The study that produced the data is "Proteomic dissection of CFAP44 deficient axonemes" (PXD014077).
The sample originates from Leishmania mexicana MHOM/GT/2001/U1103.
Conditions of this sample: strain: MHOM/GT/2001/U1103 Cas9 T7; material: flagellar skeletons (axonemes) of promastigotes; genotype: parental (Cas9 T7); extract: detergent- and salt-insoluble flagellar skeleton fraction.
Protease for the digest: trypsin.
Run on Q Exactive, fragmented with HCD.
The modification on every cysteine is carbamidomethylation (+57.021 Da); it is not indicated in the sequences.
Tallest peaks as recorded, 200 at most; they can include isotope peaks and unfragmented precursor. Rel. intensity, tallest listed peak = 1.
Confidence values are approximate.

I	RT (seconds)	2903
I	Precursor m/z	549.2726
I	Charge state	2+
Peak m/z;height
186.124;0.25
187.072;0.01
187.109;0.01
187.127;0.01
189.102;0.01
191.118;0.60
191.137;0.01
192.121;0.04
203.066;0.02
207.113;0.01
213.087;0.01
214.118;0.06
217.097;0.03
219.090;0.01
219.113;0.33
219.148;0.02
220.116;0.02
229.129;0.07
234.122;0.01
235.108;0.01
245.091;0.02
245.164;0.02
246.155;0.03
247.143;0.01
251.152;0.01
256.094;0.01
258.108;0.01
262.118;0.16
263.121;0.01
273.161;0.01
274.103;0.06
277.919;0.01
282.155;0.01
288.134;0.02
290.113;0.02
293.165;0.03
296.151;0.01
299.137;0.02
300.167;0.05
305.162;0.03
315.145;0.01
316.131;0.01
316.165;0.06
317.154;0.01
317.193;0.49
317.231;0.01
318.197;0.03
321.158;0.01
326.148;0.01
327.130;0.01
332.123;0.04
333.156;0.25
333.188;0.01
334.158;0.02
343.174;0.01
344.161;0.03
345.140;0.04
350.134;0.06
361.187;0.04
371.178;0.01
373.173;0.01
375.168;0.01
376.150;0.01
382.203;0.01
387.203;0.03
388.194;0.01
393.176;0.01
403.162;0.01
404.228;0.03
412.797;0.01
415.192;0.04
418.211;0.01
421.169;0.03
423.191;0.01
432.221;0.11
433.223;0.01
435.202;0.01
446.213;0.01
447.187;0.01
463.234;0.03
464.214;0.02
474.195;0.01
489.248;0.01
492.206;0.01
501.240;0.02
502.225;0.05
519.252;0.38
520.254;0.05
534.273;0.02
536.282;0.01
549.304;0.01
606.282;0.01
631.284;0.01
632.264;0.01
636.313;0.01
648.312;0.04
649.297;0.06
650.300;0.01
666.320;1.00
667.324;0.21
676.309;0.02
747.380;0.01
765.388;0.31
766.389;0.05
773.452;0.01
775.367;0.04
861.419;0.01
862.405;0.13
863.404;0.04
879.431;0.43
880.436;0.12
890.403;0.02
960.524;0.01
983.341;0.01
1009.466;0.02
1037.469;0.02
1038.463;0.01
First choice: AFNVFSDAAR
How sure: 0.99
Mods: none | Elemental formula: C49H72N14O15 | Precursor mass error: +0.4 ppm | Bond coverage: 7 of 9 | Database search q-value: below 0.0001 | Observed mass: 1096.531 Da
Identified fragments:
  246.16 y2 +AR
  317.19 y3 +A
  519.25 y5 +SD
  765.39 y7 +VF
  879.43 y8 +N
  219.11 b2 +AF
  333.16 b3 +N
  432.22 b4 +V
  666.32 b6 +FS
  229.13 y2-NH3
  300.17 y3-NH3
  501.24 y5-H2O
  502.23 y5-NH3
  747.38 y7-H2O
  861.42 y8-H2O
  862.41 y8-NH3
  1009.47 y9-NH3
  315.15 b3-H2O
  316.13 b3-NH3
  648.31 b6-H2O
  649.30 b6-NH3
  191.12 a2
  305.16 a3
  404.23 a4
  186.12 internal NV-CO
  187.07 internal DA
  203.07 internal SD
  207.11 internal FS-CO
  214.12 internal NV
  217.10 internal FS-H2O
  219.15 internal VF-CO
  234.12 internal FN-CO
  235.11 internal FS
  247.14 internal VF
  256.09 internal SDA-H2O
  258.11 internal DAA
  262.12 internal FN
  274.10 internal SDA
  332.12 internal FSD-H2O
  345.14 internal SDAA
  350.13 internal FSD
  361.19 internal FNV
  421.17 internal FSDA
  187.13 internal NV-CO M+1
  192.12 a2 M+1
  220.12 b2 M+1
  263.12 internal FN M+1
  318.20 y3 M+1
  334.16 b3 M+1
  433.22 b4 M+1
  520.25 y5 M+1
  650.30 b6-NH3 M+1
  667.32 b6 M+1
  766.39 y7 M+1
  863.40 y8-NH3 M+1
  880.44 y8 M+1